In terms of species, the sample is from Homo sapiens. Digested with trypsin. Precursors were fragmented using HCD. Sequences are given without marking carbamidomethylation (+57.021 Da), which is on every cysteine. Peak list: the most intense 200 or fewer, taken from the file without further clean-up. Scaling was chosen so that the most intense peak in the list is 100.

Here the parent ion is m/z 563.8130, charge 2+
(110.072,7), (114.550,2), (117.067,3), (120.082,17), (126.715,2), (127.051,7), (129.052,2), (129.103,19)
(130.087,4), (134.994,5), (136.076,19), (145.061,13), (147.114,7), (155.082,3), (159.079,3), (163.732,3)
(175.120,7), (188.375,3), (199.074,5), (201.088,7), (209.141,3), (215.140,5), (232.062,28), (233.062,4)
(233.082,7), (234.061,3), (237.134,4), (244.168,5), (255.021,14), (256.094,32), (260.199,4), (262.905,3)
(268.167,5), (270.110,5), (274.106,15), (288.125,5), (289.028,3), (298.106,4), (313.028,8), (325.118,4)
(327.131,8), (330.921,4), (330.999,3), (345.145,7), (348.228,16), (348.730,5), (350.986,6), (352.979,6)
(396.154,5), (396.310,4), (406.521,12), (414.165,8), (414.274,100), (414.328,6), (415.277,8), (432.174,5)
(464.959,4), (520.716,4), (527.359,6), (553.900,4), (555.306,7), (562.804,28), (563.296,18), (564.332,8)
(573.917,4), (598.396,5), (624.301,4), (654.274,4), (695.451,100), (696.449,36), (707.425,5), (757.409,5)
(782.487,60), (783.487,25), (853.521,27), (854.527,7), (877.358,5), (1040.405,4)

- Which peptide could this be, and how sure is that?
  GSEASPALPGLK (prob. 0.99)

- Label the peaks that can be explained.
  117.067 (a2+), 127.051 (b2-H2O+), 129.103 (y1-H2O+), 130.087 (y1-NH3+), 145.061 (b2+), 147.114 (y1+), 155.082 (int. PG), 159.079 (int. AS), 201.088 (int. EA), 256.094 (b3-H2O+), 260.199 (y2+), 268.167 (int. LPG), 274.106 (b3+), 327.131 (b4-H2O+), 345.145 (b4+), 348.228 (y7++), 348.730 (y7++ M+1), 414.165 (b5-H2O+), 414.274 (y4+), 415.277 (y4+ M+1), 432.174 (b5+), 527.359 (y5+), 555.306 (prec-NH3++), 598.396 (y6+), 695.451 (y7+), 696.449 (y7+ M+1), 782.487 (y8+), 783.487 (y8+ M+1), 853.521 (y9+), 854.527 (y9+ M+1)

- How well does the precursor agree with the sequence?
  The computed m/z is 563.8088; the error is therefore +7.5 ppm.

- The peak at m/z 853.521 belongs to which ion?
  The signal at m/z 853.521 is annotated y9+: the last 9 residues (ASPALPGLK), charge 1+.